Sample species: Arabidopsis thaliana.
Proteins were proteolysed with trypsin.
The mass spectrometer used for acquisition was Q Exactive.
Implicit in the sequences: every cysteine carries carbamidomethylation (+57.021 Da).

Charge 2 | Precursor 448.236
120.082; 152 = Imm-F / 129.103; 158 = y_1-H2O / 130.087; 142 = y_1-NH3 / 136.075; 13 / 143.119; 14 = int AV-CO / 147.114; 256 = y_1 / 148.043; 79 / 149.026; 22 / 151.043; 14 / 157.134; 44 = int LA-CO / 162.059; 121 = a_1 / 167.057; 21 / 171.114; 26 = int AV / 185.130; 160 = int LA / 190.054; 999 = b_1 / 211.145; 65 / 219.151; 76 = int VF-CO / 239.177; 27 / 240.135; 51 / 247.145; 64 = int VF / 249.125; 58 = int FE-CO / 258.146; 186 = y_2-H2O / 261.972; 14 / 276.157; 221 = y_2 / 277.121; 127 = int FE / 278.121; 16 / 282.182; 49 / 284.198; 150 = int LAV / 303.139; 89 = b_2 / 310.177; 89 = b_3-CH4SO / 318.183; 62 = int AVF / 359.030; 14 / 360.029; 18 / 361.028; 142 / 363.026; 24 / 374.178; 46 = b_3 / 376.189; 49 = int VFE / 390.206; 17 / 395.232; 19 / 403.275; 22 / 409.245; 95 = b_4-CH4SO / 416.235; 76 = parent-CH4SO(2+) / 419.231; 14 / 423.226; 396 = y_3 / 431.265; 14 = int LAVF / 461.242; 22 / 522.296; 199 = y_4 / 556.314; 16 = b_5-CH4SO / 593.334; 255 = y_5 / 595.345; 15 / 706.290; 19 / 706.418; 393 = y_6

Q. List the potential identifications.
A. [+42.0106]-M[+15.9949]LAVFEK 0.99